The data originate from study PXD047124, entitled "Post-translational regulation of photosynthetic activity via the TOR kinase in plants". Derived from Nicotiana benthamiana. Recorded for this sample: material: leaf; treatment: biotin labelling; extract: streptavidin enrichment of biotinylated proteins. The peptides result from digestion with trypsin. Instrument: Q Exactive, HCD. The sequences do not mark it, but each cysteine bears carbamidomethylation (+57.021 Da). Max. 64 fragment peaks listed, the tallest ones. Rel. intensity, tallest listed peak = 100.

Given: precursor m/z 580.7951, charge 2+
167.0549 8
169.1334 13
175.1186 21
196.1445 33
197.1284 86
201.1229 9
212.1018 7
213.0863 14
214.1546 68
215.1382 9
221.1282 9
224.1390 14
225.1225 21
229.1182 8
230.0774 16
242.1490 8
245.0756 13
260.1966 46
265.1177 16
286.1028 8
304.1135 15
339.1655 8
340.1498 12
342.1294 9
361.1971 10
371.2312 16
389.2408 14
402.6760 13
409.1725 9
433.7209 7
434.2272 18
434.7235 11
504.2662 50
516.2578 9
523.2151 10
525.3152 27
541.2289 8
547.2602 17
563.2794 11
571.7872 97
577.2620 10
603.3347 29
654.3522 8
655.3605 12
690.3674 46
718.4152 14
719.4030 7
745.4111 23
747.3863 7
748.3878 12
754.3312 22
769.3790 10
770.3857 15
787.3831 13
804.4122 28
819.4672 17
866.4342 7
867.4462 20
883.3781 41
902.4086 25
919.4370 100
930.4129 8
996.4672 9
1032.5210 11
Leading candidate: QIDNSVDELK
Match probability: 99%
Also possible: nothing close
Modifications: none | Theoretical neutral mass: 1159.5721 Da | Precursor error: +3.1 ppm | Explained intensity: 57% | Cleavages seen: 8 of 9
Peaks accounted for:
167.0549 8 ?
169.1334 13 ?
175.1186 21 ?
196.1445 33 ?
197.1284 86 ?
201.1229 9 int. ID-CO
212.1018 7 ?
213.0863 14 ?
214.1546 68 a2
215.1382 9 ?
221.1282 9 ?
224.1390 14 b2-H2O
225.1225 21 b2-NH3
229.1182 8 int. ID
230.0774 16 int. DN
242.1490 8 b2
245.0756 13 int. DE
260.1966 46 y2
265.1177 16 ?
286.1028 8 ?
304.1135 15 ?
339.1655 8 b3-H2O
340.1498 12 b3-NH3
342.1294 9 ?
361.1971 10 ?
371.2312 16 y3-H2O
389.2408 14 y3
402.6760 13 ?
409.1725 9 ?
433.7209 7 ?
434.2272 18 ?
434.7235 11 ?
504.2662 50 y4
516.2578 9 ?
523.2151 10 ?
525.3152 27 ?
541.2289 8 b5-NH3
547.2602 17 ?
563.2794 11 ?
571.7872 97 parent-H2O++
577.2620 10 ?
603.3347 29 y5
654.3522 8 ?
655.3605 12 ?
690.3674 46 y6
718.4152 14 ?
719.4030 7 ?
745.4111 23 ?
747.3863 7 ?
748.3878 12 ?
754.3312 22 b7-H2O
769.3790 10 ?
770.3857 15 ?
787.3831 13 y7-NH3
804.4122 28 y7
819.4672 17 ?
866.4342 7 ?
867.4462 20 ?
883.3781 41 b8-H2O
902.4086 25 y8-NH3
919.4370 100 y8
930.4129 8 ?
996.4672 9 b9-H2O
1032.5210 11 y9